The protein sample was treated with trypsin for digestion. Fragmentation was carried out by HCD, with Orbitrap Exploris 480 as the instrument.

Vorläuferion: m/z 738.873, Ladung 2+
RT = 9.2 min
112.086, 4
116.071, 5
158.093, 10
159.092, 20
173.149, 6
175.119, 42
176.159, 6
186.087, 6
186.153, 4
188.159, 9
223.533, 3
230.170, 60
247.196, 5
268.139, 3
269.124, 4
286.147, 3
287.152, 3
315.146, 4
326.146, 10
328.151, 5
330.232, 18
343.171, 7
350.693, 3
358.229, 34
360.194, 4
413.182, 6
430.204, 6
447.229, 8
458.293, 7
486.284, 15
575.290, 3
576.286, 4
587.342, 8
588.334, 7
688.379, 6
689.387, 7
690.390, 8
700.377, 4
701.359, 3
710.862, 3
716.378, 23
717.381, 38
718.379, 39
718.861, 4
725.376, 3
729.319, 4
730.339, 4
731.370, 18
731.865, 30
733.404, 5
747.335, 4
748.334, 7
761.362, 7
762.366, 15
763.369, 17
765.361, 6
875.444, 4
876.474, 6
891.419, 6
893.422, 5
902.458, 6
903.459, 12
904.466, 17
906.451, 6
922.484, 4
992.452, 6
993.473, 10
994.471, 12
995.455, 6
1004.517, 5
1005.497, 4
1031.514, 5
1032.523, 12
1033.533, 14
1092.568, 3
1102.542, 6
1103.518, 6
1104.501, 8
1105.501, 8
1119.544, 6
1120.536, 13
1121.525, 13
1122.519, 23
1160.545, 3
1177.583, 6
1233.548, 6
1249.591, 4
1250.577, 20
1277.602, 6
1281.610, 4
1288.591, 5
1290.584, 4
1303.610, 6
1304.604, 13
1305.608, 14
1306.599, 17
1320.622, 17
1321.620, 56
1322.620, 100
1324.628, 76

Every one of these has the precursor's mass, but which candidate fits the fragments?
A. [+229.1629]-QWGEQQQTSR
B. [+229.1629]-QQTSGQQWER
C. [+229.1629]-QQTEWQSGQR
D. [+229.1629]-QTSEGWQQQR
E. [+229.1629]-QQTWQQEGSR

C: [+229.1629]-QQTEWQSGQR. Ion matches (b and y): 2 for A, 4 for B, 10 for C, 2 for D and 4 for E.

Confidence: 0.99
Identified fragments: [(175.119, "y1 +R"), (360.194, "y3 +GQ"), (447.229, "y4 +S"), (575.290, "y5 +Q"), (761.362, "y6 +W"), (358.229, "b1 +[+229.1629]-Q"), (486.284, "b2 +Q"), (587.342, "b3 +T"), (716.378, "b4 +E"), (902.458, "b5 +W"), (158.093, "y1-NH3"), (286.147, "y2-NH3"), (343.171, "y3-NH3"), (430.204, "y4-NH3"), (330.232, "a1"), (458.293, "a2"), (688.379, "a4"), (112.086, "immonium R-NH3"), (159.092, "immonium W"), (230.170, "intact tag")]